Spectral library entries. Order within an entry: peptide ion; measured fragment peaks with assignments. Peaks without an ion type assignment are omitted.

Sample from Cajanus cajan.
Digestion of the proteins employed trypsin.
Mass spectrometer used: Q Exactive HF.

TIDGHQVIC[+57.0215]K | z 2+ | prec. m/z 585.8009
130.086	23	y1-NH3
133.043	11	imm(C(cam))
147.113	25	y1
187.144	100	a2
307.144	45	y2
420.228	8	y3
421.223	8	y7²⁺
438.172	20	int DGHQ
524.245	7	b5
647.348	60	y5
652.302	8	b6
751.367	8	b7
864.457	7	b8
956.460	12	y8
Conf.: 0.99

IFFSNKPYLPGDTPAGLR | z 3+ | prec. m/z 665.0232
136.076	51	imm(Y)
143.118	9	int GL-CO
171.113	8	int GL
175.119	36	y1
226.118	29	int PAG
233.165	75	a2
235.108	11	int FS
261.122	15	int PY
261.159	31	b2
270.108	10	int PGD
374.207	8	int PYL
416.261	9	y4
442.235	15	y9²⁺
513.314	46	y5
614.361	60	y6
729.386	26	y7
786.411	47	y8
883.463	100	y9
1256.661	87	y12
Conf.: 0.99

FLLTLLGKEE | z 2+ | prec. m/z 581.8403
148.061	3	y1
186.124	40	int GK
187.144	12	int LT-CO
197.129	8	int LT-H2O
199.180	4	int LL-CO
215.139	19	int LT
227.176	8	int LL
233.165	100	a2
259.092	13	y2-H2O
261.160	52	b2
277.103	3	y2
297.155	9	int GKE-H2O
299.208	13	int LGK
310.213	24	int LLT-H2O
315.166	11	int GKE
328.223	15	int LLT
374.243	4	b3
405.198	18	y3
412.290	2	int LLGK
428.249	16	int LGKE
441.308	4	int LLTL
457.280	11	b4-H2O
462.219	49	y4
475.293	4	b4
557.293	3	y5-H2O
575.303	32	y5
688.389	16	y6
789.433	18	y7
884.512	3	y8-H2O
902.521	18	y8
Conf.: 0.99